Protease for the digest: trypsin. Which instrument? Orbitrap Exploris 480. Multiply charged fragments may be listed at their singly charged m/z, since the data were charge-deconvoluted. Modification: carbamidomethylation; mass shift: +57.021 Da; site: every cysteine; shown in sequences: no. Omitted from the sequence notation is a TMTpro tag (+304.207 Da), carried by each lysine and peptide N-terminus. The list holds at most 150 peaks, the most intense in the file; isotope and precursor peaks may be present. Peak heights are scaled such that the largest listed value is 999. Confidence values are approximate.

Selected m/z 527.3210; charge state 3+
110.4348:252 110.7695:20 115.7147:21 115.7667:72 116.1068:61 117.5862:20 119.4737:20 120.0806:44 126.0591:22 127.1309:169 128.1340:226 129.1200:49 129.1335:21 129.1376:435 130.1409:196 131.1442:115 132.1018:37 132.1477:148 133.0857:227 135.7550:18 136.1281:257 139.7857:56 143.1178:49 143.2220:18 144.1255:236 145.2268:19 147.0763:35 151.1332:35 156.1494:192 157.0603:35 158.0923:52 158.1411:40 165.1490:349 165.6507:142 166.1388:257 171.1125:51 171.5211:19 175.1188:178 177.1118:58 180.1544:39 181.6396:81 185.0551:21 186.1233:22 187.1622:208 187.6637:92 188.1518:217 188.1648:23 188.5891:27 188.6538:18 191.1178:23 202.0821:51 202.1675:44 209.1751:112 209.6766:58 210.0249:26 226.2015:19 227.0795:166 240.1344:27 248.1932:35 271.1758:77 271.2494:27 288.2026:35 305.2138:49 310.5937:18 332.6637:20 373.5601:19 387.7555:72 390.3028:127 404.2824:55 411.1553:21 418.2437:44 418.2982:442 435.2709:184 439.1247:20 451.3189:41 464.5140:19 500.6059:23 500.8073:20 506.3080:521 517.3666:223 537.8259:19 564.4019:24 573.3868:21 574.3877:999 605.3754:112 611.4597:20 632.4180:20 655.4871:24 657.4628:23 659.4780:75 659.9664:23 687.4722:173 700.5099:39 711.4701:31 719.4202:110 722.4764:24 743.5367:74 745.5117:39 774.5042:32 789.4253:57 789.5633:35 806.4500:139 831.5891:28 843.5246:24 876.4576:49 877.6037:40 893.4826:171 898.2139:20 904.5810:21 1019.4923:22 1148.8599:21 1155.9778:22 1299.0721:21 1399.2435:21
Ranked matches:
#1 LVGLSSNVAFLR: 0.99
Modified residues: only the fixed ones
Calculated monoisotopic mass: 1578.9418 Da
Bonds covered: 11 of 11
Specificity: one end was not made by the enzyme
Order not fixed by the main ion series: none
Fragment annotation: 120.08 imm F | 127.13 reporter | 128.13 reporter | 129.13 reporter | 129.14 reporter | 130.14 reporter | 131.14 reporter | 132.15 reporter | 143.12 int GL-28 | 158.09 y1-17 | 171.11 int GL | 175.12 y1 | 202.08 int SN | 271.18 y2-17 | 288.20 y2 | 305.21 intact tag | 390.30 a1 | 418.24 y3-17 | 418.30 b1 | 435.27 y3 | 506.31 y4 | 517.37 b2 | 574.39 b3 | 605.38 y5 | 659.48 a4 | 687.47 b4 | 719.42 y6 | 774.50 b5 | 789.43 y7-17 | 806.45 y7 | 843.52 b6-18 | 876.46 y8-17 | 893.48 y8